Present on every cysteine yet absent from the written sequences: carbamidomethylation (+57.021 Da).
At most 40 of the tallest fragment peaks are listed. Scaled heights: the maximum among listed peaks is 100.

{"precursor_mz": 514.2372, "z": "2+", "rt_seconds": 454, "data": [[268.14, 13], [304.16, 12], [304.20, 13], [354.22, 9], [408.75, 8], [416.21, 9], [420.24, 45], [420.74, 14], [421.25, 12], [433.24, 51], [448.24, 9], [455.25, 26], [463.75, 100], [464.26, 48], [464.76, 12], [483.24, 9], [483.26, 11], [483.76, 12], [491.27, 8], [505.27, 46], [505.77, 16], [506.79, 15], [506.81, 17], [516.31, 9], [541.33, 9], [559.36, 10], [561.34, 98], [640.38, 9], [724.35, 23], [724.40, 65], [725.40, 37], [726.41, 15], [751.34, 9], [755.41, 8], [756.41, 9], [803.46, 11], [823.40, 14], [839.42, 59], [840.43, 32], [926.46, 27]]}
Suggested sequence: TSDYKEER [0.99]
Modified residues: none
Chemical formula: C42H66N12O18
Share of listed intensity explained: 61%
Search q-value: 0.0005
Protein match: Serine/threonine-protein kinase TOR1 (TOR1, P35169)
Location: 82-89
Species: Saccharomyces cerevisiae
Residues whose order the peaks leave open: E6-R8
Peak assignments: y7++ = 463.75; y4 = 561.34; y5 = 724.40; y6 = 839.42; y3 = 433.24; precursor-H2O++ = 505.27; y6++ = 420.24; y5 13C = 725.40; y6 13C = 840.43; y7 = 926.46; b3 or y2 = 304.16; y3-NH3 = 416.21

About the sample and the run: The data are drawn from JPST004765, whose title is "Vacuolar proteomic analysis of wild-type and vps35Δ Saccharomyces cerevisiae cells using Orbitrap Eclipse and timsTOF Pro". The sample is from Saccharomyces cerevisiae. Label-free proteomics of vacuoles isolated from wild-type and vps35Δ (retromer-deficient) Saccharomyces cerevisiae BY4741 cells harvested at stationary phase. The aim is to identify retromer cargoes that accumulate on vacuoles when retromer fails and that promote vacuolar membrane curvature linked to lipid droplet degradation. Sample conditions: strain: BY4741; material: isolated vacuoles; genotype: vps35 deletion; time: stationary phase. Enzyme: trypsin. Fragments were measured at unit resolution, so match them within 0.5 m/z.